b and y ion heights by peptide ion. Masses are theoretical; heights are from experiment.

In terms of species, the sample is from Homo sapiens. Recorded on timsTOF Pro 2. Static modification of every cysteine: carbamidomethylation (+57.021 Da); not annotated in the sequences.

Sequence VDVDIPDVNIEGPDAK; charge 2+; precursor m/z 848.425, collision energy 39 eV
- 314.171 | 35 "b3"
- 429.198 | 100 "b4"
- 430.230 | 22 "y4"
- 487.251 | 24 "y5"
- 542.282 | 87 "b5"
- 616.294 | 23 "y6"
- 639.335 | 20 "b6"
- 729.378 | 23 "y7"
- 843.421 | 43 "y8"
- 853.430 | 17 "b8"
- 942.489 | 23 "y9"
- 1057.516 | 30 "y10"
- 1154.569 | 38 "y11"
- 1267.653 | 34 "y12"

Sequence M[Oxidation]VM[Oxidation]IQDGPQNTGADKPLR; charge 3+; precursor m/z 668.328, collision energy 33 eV
- 247.111 | 49 "b2"
- 385.256 | 47 "y3"
- 394.146 | 57 "b3"
- 429.246 | 56 "y8^2"
- 486.267 | 46 "y9^2"
- 507.231 | 44 "b4"
- 513.351 | 49 "y4"
- 598.823 | 59 "y11^2"
- 627.333 | 72 "y12^2"
- 628.378 | 61 "y5"
- 635.289 | 69 "b5"
- 684.847 | 68 "y13^2"
- 699.415 | 39 "y6"
- 748.876 | 66 "y14^2"
- 750.316 | 54 "b6"
- 756.436 | 100 "y7"
- 805.418 | 92 "y15^2"
- 807.338 | 27 "b7"
- 857.484 | 39 "y8"
- 878.936 | 81 "y16^2"
- 928.470 | 23 "y17^2"
- 971.527 | 86 "y9"
- 1032.449 | 39 "b9"
- 1099.585 | 33 "y10"
- 1253.660 | 57 "y12"
- 1368.687 | 44 "y13"

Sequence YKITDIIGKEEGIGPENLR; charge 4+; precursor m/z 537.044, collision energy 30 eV
- 292.166 | 77 "b2"
- 343.185 | 86 "y6^2"
- 402.246 | 61 "y3"
- 405.250 | 68 "b3"
- 506.297 | 59 "b4"
- 531.289 | 94 "y4"
- 581.329 | 100 "b10^2"
- 621.324 | 49 "b5"
- 628.341 | 29 "y5"
- 649.839 | 61 "y12^2"
- 674.361 | 84 "b12^2"
- 685.363 | 91 "y6"
- 734.408 | 50 "b6"

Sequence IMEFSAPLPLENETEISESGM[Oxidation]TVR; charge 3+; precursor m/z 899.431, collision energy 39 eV
- 441.703 | 100 "y8^2"
- 579.292 | 32 "y5"
- 608.275 | 28 "b5"
- 679.312 | 38 "b6"
- 882.399 | 58 "y8"
- 889.449 | 26 "b8"
- 904.423 | 49 "y16^2"
- 1009.491 | 48 "y18^2"

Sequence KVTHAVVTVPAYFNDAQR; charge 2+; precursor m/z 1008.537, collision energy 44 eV
- 303.178 | 88 "y2"
- 374.215 | 38 "y3"
- 537.314 | 100 "b5"
- 636.383 | 74 "b6"
- 735.451 | 97 "b7"
- 836.499 | 47 "b8"
- 913.416 | 18 "y7"
- 935.567 | 75 "b9"
- 1081.506 | 30 "y9"
- 1180.575 | 27 "y10"
- 1281.622 | 24 "y11"

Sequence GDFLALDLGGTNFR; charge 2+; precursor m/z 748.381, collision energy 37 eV
- 320.124 | 71 "b3"
- 433.208 | 55 "b4"
- 504.245 | 76 "b5"
- 537.278 | 72 "y4"
- 594.299 | 50 "y5"
- 617.329 | 46 "b6"
- 651.321 | 100 "y6"
- 732.356 | 42 "b7"
- 764.405 | 66 "y7"
- 845.440 | 52 "b8"
- 879.432 | 65 "y8"
- 902.462 | 71 "b9"
- 959.483 | 85 "b10"
- 992.516 | 39 "y9"
- 1063.553 | 84 "y10"
- 1176.637 | 92 "y11"

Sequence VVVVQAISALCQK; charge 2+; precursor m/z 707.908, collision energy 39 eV
- 275.171 | 50 "y2"
- 298.213 | 53 "b3"
- 397.281 | 58 "b4"
- 435.202 | 65 "y3"
- 548.286 | 39 "y4"
- 596.377 | 39 "b6"
- 619.323 | 40 "y5"
- 706.355 | 100 "y6"
- 796.493 | 36 "b8"
- 819.439 | 48 "y7"
- 890.476 | 39 "y8"
- 1018.535 | 68 "y9"
- 1117.603 | 46 "y10"
- 1216.672 | 33 "y11"

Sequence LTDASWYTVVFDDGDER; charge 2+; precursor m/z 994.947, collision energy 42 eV
- 488.235 | 23 "b5"
- 591.237 | 76 "y5"
- 674.314 | 79 "b6"
- 706.264 | 100 "y6"
- 837.378 | 61 "b7"
- 952.401 | 66 "y8"
- 1051.469 | 55 "y9"
- 1152.517 | 9 "y10"
- 1501.659 | 34 "y12"

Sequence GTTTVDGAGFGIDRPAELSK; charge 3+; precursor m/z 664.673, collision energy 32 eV
- 234.145 | 72 "y2"
- 347.229 | 85 "y3"
- 361.172 | 70 "b4"
- 458.248 | 58 "y8^2"
- 460.240 | 31 "b5"
- 476.271 | 37 "y4"
- 575.267 | 27 "b6"
- 616.835 | 59 "y11^2"
- 644.361 | 54 "y6"
- 645.346 | 64 "y12^2"
- 680.865 | 20 "y13^2"
- 709.375 | 27 "y14^2"
- 766.889 | 100 "y15^2"
- 800.462 | 61 "y7"
- 816.423 | 69 "y16^2"
- 866.947 | 56 "y17^2"
- 907.416 | 6 "b10"
- 915.489 | 35 "y8"
- 917.471 | 32 "y18^2"
- 1028.573 | 27 "y9"
- 1085.595 | 9 "y10"
- 1289.685 | 32 "y12"

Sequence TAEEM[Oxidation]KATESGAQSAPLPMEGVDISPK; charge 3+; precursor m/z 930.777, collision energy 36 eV
- 536.771 | 53 "y10^2"
- 559.309 | 20 "y5"
- 593.313 | 44 "y11^2"
- 611.766 | 38 "b12^2"
- 641.839 | 100 "y12^2"
- 675.796 | 69 "b13^2"
- 706.308 | 49 "b6"
- 715.398 | 26 "y7"
- 719.312 | 52 "b14^2"
- 754.830 | 70 "b15^2"
- 777.345 | 28 "b7"
- 803.357 | 87 "b16^2"
- 820.422 | 52 "y16^2"
- 844.441 | 25 "y8"
- 859.899 | 46 "b17^2"
- 975.482 | 26 "y9"
- 1007.435 | 31 "b9"
- 1072.534 | 39 "y10"
- 1116.512 | 50 "b22^2"
- 1151.489 | 32 "b11"
- 1282.671 | 53 "y12"
- 1353.708 | 23 "y13"

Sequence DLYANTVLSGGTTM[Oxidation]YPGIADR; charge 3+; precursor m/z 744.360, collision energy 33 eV
- 229.118 | 8 "b2"
- 266.148 | 7 "y5^2"
- 290.146 | 15 "y2"
- 314.674 | 11 "y6^2"
- 361.183 | 7 "y3"
- 392.182 | 20 "b3"
- 396.206 | 8 "y7^2"
- 463.219 | 17 "b4"
- 469.724 | 7 "y8^2"
- 474.267 | 9 "y4"
- 520.247 | 22 "y9^2"
- 531.289 | 5 "y5"
- 570.771 | 12 "y10^2"
- 577.262 | 16 "b5"
- 599.282 | 8 "y11^2"
- 627.793 | 11 "y12^2"
- 628.341 | 100 "y6"
- 671.309 | 20 "y13^2"
- 678.309 | 13 "b6"
- 727.851 | 20 "y14^2"
- 777.378 | 18 "b7"
- 777.385 | 8 "y15^2"
- 791.405 | 17 "y7"
- 827.909 | 11 "y16^2"
- 884.930 | 9 "y17^2"
- 890.462 | 11 "b8"
- 920.449 | 7 "y18^2"
- 938.440 | 25 "y8"
- 977.494 | 8 "b9"
- 1001.981 | 8 "y19^2"
- 1039.488 | 8 "y9"
- 1091.537 | 7 "b11"
- 1140.535 | 4 "y10"
- 1192.584 | 5 "b12"
- 1197.557 | 4 "y11"
- 1254.578 | 5 "y12"
- 1341.610 | 5 "y13"
- 1454.694 | 4 "y14"

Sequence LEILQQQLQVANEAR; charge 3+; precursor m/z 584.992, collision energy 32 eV
- 243.134 | 38 "b2"
- 330.177 | 5 "y6^2"
- 356.218 | 48 "b3"
- 375.199 | 47 "y3"
- 469.302 | 49 "b4"
- 489.242 | 100 "y4"
- 560.279 | 51 "y5"
- 597.361 | 22 "b5"
- 659.347 | 97 "y6"
- 725.419 | 43 "b6"
- 787.406 | 65 "y7"
- 853.478 | 19 "b7"
- 900.490 | 31 "y8"
- 966.562 | 12 "b8"
- 1156.607 | 28 "y10"

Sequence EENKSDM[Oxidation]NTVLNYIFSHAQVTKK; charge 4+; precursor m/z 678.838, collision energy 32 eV
- 523.293 | 56 "y9^2"
- 718.388 | 100 "y12^2"
- 774.930 | 92 "y13^2"
- 811.478 | 41 "y7"
- 824.464 | 62 "y14^2"
- 850.325 | 76 "b7"
- 1045.579 | 82 "y9"
- 1065.415 | 51 "b9"
- 1548.853 | 32 "y13"